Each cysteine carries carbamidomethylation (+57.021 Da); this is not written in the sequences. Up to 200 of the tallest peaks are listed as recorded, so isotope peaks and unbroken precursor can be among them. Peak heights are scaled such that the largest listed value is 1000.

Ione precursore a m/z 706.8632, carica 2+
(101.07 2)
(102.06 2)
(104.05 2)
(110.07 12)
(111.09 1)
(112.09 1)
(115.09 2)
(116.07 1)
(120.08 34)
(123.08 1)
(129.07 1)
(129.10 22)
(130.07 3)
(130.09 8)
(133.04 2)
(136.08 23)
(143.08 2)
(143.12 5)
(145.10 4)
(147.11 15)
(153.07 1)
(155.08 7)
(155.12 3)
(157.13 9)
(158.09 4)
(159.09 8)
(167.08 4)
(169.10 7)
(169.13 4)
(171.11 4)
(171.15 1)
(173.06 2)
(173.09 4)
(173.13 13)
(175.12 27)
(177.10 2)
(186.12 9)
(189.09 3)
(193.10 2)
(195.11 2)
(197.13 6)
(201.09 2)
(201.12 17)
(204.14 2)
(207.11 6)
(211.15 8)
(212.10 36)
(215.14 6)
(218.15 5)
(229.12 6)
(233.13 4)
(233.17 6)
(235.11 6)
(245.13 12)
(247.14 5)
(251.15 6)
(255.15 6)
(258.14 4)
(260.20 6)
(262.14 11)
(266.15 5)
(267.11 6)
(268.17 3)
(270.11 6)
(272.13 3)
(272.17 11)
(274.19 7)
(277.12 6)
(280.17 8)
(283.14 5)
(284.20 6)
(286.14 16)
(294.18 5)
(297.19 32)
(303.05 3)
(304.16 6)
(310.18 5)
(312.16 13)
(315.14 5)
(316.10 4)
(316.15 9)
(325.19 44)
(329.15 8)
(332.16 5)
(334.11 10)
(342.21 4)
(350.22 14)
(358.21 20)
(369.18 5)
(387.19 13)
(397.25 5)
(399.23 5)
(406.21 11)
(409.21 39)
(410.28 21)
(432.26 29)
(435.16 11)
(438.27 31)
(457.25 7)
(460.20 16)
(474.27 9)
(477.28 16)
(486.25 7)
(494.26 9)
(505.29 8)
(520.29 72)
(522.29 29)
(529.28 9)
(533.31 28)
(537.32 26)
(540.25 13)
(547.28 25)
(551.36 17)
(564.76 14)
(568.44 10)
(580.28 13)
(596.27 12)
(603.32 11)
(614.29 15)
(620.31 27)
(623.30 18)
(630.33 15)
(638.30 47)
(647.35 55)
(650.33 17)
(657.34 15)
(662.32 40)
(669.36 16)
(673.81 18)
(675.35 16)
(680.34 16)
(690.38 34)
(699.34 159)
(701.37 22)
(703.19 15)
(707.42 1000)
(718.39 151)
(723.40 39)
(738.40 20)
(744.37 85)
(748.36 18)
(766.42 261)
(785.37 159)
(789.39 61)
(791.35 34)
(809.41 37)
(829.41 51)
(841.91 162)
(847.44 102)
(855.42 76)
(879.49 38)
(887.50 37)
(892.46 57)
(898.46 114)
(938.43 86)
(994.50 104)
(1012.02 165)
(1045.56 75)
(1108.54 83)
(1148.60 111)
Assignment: VTDAM[Oxidation]LPFLFDK - confident, 99%
PTMs: oxidation on M5
Chemical formula: C66H101N13O19S
Calculated mass: 1411.7057 Da
Matched intensity: 15%
Backbone bonds with an ion: 10 of 11
Source protein: cysteine desulfurase (BN1205_008950, V4Z6Q0)
Residues whose order the peaks leave open: V1-T2
Matched peaks:
147.11: y1
262.14: y2
409.21: y3
522.29: y4
669.36: y5
766.42: y6
879.49: y7
201.12: b2
316.15: b3
387.19: b4
744.37: b7
129.10: y1-H2O
130.09: y1-NH3
1148.60: y10-CH4SO
369.18: b4-H2O
173.13: a2
104.05: imm M
120.08: imm F

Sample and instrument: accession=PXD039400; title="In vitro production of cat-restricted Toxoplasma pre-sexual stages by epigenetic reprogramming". Organisms in this study: Homo sapiens and Toxoplasma gondii RH. Sample details: strain: RH AP2XII-1 mAID / AP2XI-2 mAID; material: infected human foreskin fibroblast cells; genotype: AP2XII-1 and AP2XI-2 conditional double knockdown (auxin-inducible degron); treatment: indole-3-acetic acid (AP2 depletion); time: 48 h; medium: DMEM with 10% fetal bovine serum. Peptides were generated by digestion with trypsin. MS/MS acquired on Q Exactive HF.